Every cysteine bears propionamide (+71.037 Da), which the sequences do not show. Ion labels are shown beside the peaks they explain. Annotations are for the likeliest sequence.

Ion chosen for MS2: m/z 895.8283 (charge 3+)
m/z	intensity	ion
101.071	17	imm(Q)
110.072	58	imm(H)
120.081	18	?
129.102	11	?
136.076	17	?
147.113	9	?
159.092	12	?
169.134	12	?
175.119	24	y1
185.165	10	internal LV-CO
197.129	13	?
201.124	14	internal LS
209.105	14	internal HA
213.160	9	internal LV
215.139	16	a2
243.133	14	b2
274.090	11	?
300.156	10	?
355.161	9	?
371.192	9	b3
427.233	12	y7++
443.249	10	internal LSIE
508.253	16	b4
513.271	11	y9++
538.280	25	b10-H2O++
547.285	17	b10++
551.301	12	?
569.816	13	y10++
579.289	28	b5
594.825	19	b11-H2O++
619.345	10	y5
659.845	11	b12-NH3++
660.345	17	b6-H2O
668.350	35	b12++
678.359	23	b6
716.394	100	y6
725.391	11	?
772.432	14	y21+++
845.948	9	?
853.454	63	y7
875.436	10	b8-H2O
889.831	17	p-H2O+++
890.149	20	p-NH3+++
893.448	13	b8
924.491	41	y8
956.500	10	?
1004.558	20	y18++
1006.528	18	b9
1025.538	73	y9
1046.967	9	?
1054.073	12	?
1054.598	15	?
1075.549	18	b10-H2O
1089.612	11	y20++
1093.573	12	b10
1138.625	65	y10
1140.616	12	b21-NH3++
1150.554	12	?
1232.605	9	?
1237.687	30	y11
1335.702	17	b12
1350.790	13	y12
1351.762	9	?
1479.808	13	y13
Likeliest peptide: ELQHAVSQLSIELVLTAHPTEITR
Est. probability: 0.99
Mods: none | Formula: C118H197N33O38 | Mass error: +5.0 ppm | Matched intensity: 82% | Backbone bonds with an ion: 18 of 23 | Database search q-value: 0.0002 | Observed mass: 2684.463 Da | Residues the ladder does not order: E1-L2, S7-Q8, T20-T23

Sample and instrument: Protein cleavage by trypsin. Instrument = Q Exactive.